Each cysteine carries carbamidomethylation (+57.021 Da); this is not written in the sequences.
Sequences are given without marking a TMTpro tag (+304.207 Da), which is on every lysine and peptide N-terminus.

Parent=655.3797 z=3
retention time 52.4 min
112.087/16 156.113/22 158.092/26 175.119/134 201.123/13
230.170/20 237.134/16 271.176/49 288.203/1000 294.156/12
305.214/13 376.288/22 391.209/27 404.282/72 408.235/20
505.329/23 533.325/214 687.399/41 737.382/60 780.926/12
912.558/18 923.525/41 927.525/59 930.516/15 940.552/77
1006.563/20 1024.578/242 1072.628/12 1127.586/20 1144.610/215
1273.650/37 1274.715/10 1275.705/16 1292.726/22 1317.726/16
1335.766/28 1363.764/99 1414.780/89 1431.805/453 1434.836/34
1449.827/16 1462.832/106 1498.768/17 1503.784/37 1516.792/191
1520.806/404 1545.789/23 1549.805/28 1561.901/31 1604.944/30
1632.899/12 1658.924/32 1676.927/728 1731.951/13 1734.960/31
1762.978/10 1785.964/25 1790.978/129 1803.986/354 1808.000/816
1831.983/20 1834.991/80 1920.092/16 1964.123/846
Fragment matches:
y1 175.119
y2 288.203
y9 927.525
y10 1024.578
y14 1431.805
y15^2 780.926
b1 404.282
b2 533.325
b4 687.399
b6 940.552
b10 1292.726
b11 1363.764
b12 1462.832
b13 1561.901
b14 1676.927
y1-NH3 158.092
y2-NH3 271.176
y10-H2O 1006.563
y13-NH3 1317.726
y14-NH3 1414.780
b6-NH3 923.525
b10-H2O 1274.715
b10-NH3 1275.705
b14-H2O 1658.924
a1 376.288
a2 505.329
a6 912.558
a11 1335.766
a12 1434.836
p 1964.123
internal PGPR 408.235
R-NH3 immonium 112.087
whole tag 305.214
Peptide matches: {"VEPGPRPPGTAVVDLR": "very high"}
Formula: C81[13C]7H147N23[15N]2O25
From protein: Protein bassoon (Bsn, O88778)
Taxon: Rattus norvegicus
Measured neutral mass: 1963.117 Da

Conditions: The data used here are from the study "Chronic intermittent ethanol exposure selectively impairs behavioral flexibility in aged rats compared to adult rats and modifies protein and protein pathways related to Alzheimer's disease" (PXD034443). Sample species: Rattus norvegicus. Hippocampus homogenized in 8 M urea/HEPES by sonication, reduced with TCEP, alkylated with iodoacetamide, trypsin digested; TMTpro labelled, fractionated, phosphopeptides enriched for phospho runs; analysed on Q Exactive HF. Recorded for this sample: material: hippocampus; time: young adult (8 weeks old at start); tmt mix: ethanol gavage and water gavage rats; fraction: 22. The sample was digested using trypsin. Acquisition instrument: Q Exactive HF.